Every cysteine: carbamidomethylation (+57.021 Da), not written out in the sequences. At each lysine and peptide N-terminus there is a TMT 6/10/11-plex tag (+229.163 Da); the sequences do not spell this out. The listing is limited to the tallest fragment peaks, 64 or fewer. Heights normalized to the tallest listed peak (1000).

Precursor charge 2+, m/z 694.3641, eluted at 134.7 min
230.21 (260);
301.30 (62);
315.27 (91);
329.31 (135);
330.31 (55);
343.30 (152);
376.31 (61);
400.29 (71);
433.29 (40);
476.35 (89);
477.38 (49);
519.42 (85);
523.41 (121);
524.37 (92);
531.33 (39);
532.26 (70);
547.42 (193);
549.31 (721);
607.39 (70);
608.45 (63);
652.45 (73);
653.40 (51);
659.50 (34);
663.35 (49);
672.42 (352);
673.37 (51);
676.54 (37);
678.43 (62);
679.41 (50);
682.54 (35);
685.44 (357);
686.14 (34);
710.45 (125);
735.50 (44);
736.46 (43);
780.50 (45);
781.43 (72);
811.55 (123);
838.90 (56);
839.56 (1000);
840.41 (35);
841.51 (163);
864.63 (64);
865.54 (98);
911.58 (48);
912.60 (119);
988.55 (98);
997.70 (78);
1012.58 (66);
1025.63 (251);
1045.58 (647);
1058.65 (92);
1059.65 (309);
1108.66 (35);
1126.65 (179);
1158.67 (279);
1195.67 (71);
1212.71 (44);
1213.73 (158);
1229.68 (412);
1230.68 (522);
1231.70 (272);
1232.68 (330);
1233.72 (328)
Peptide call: LGFYEWTSR
Probability correct: 99%
Other possibilities: nothing close
Error: +0.1 ppm; Species: Homo sapiens; Order not fixed by the main ion series: none
Fragment assignments:
315.27,a1
343.30,b1
400.29,b2
519.42,a3
523.41,y8 2+
531.33,y4-H2O
532.26,y4-NH3
547.42,b3
549.31,y4
678.43,y5
682.54,a4
685.44,precursor-H2O 2+
710.45,b4
811.55,a5
839.56,b5
840.41,b5 isotope
841.51,y6
988.55,y7
997.70,a6
1025.63,b6
1045.58,y8
1108.66,b7-H2O
1126.65,b7
1195.67,b8-H2O
1213.73,b8

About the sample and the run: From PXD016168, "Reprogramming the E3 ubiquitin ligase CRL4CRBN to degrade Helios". The sample under study is from Homo sapiens. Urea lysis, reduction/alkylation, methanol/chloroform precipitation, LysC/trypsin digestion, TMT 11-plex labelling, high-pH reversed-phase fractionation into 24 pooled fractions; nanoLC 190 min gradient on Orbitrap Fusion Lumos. Peptides were generated by digestion with trypsin. The instrument was Orbitrap Fusion Lumos, and the fragmentation method was CID. Fragment tolerance: 0.5 m/z.